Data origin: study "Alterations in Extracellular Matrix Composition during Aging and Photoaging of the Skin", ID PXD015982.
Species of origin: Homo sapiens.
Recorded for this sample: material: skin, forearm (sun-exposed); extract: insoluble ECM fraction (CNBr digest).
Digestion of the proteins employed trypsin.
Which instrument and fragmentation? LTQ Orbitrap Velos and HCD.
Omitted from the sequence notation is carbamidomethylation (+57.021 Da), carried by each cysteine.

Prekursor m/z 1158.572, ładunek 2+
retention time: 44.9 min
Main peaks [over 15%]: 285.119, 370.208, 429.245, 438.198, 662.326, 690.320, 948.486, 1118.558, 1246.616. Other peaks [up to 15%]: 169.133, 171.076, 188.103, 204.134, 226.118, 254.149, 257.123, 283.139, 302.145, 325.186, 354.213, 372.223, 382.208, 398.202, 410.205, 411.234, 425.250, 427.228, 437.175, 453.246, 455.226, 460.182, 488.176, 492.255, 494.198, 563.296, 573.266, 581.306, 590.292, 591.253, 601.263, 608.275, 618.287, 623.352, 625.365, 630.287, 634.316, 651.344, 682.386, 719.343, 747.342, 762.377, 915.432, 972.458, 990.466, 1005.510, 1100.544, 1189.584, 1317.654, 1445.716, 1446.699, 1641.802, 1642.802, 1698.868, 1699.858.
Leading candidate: none found
Precursor neutral mass: 2315.129 Da